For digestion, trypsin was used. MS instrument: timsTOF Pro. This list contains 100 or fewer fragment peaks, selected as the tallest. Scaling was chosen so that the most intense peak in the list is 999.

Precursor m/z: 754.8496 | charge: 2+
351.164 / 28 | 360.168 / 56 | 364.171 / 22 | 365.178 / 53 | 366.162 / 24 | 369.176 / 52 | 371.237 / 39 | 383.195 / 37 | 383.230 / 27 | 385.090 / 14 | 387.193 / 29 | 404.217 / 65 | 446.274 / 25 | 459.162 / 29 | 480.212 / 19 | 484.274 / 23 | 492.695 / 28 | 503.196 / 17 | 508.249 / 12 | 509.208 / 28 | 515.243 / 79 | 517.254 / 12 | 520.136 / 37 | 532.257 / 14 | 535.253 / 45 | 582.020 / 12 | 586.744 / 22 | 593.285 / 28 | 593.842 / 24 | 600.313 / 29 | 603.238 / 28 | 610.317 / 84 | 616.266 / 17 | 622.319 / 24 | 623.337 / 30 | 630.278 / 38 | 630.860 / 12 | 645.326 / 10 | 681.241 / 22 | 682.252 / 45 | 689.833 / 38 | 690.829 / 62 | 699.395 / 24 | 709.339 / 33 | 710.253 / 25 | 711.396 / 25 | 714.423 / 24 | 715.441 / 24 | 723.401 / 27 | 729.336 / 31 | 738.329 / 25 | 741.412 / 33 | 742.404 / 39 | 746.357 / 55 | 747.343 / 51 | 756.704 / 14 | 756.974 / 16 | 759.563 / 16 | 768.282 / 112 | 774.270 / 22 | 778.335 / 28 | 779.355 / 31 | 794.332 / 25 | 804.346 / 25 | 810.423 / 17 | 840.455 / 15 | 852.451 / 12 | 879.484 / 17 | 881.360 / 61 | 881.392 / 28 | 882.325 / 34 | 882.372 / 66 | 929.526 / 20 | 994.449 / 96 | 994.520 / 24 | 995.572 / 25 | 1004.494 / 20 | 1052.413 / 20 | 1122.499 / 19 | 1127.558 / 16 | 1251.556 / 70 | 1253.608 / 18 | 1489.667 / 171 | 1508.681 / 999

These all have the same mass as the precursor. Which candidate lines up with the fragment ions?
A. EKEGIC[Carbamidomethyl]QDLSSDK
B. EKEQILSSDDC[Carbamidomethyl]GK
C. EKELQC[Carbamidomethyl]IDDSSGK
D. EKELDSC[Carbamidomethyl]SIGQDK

B, sequence EKEQILSSDDC[Carbamidomethyl]GK. b and y ions that find a matching peak: 3 for A, 10 for B, 4 for C and 3 for D.

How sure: confident
Labelled peaks: 1508.681: parent | 768.282: y7 | 994.449: y9 | 610.317: b5-H2O | 515.243: b4 | 1251.556: y11 | 881.360: y8 | 369.176: b3-H2O | 741.412: b6 | 387.193: b3 | 723.401: b6-H2O | 681.241: y6 | 364.171: y3 | 1122.499: y10 | 810.423: b7-H2O